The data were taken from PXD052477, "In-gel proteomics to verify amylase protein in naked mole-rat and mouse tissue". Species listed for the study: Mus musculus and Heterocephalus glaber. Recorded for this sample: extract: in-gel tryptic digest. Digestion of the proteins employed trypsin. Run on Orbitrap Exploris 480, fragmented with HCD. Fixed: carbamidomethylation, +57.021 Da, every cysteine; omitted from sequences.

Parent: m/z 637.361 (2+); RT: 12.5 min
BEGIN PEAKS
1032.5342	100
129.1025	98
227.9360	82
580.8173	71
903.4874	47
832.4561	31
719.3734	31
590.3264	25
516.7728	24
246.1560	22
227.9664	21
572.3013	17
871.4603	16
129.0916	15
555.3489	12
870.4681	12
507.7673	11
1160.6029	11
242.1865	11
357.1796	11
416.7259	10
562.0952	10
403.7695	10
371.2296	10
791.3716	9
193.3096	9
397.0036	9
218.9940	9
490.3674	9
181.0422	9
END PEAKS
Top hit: IKEALEKSEAR, very high
Chemical formula: C54H96N16O19
Theoretical neutral mass: 1272.7038 Da
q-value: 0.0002
Organism: Heterocephalus glaber
Measured neutral mass: 1272.707 Da
Fragment matches: {"y2 +AR": 246.16, "y5 +KSE": 590.33, "y6 +E": 719.37, "y7 +L": 832.46, "y7^2": 416.73, "y8 +A": 903.49, "y9 +E": 1032.53, "y9^2": 516.77, "y10^2 +K": 580.82, "b2 +IK": 242.19, "b3 +E": 371.23, "b5 +AL": 555.35, "y9-H2O^2": 507.77, "y10-NH3^2": 572.30}